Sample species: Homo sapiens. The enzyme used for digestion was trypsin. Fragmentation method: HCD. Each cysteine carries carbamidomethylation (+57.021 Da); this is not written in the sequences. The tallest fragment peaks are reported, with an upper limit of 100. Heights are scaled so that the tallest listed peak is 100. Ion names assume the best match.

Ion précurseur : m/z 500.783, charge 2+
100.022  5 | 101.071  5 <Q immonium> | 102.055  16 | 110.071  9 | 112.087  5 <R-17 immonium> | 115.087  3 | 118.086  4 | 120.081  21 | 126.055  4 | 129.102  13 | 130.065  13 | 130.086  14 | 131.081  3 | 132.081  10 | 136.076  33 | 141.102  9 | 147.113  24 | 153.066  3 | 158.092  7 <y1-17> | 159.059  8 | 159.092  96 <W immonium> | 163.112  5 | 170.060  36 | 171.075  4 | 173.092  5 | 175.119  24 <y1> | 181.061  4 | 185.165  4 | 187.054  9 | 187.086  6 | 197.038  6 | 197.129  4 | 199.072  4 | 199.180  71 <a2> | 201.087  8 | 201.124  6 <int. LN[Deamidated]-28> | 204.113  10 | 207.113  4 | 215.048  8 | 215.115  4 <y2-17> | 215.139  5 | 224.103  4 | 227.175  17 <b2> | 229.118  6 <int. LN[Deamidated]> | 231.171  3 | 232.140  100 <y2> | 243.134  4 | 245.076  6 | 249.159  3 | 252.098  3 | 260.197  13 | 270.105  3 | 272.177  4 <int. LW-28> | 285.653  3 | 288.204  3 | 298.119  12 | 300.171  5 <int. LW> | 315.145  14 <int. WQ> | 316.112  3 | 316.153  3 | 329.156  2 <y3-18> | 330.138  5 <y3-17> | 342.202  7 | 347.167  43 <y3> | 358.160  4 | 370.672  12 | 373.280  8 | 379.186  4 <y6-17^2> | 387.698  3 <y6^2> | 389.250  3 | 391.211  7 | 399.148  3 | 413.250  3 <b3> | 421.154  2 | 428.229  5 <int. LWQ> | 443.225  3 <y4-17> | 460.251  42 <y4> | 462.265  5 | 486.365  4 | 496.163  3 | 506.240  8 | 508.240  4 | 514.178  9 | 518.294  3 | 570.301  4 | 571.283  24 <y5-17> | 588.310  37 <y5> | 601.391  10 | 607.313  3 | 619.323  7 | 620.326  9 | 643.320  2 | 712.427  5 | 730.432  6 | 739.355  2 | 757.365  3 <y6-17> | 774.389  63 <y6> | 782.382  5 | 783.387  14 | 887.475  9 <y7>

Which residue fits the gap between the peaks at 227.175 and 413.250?
For a gap of 186.075, the match is tryptophan (W), with residue mass 186.079.

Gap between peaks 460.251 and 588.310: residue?
A gap of 128.059 fits glutamine (Q), residue mass 128.059.

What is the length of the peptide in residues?
A total of 8 residues.

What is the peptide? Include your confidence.
LLWQLN[Deamidated]GR, confident

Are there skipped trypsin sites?
The peptide contains none.

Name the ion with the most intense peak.
For m/z 232.140, the assignment is y2: the last 2 residues (GR), charge 1+.

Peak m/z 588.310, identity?
Identity of m/z 588.310: y5 - the last 5 residues (QLNGR), charge 1+.

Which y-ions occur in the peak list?
y1, y2, y3, y4, y5, y6 and y7.